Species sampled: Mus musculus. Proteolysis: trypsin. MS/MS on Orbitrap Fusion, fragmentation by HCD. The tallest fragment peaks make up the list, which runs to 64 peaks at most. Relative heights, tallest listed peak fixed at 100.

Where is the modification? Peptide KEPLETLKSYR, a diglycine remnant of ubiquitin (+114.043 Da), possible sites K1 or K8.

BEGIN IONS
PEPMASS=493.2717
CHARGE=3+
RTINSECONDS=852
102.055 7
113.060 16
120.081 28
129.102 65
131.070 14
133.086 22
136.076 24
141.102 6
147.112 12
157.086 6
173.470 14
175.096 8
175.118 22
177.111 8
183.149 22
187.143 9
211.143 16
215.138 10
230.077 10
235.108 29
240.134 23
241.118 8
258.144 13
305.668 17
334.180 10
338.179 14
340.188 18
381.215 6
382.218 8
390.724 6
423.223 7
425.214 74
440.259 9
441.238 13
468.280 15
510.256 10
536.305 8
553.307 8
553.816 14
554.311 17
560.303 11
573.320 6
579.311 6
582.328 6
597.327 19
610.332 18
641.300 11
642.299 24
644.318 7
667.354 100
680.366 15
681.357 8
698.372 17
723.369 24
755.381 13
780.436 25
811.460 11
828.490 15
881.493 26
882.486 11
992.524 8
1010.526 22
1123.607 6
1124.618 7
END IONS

Take y4+ at 667.354, y5+ at 780.436 and y6+ at 881.493: this evidence fits K8 and not K1. The modification sits at K8, so the peptide is KEPLETLK(gg)SYR.

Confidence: high
Labelled peaks: imm(E) 102.055; imm(Y) 136.076; y1+ 175.118; int(PL-CO) 183.149; int(TL-CO) 187.143; int(PL) 211.143; int(TL) 215.138; b2-H2O+ 240.134; b2-NH3+ 241.118; b2+ 258.144; y4++ 334.180; y2+ 338.179; int(EPL) 340.188; y5++ 390.724; y3+ 425.214; y6++ 441.238; b4+ 468.280; y8-H2O++ 553.307; b5-H2O+ 579.311; b5+ 597.327; y4+ 667.354; b6-H2O+ 680.366; b6-NH3+ 681.357; b6+ 698.372; y5+ 780.436; b7+ 811.460; y6+ 881.493; y7-H2O+ 992.524; y7+ 1010.526; y8+ 1123.607; y8+ isotope 1124.618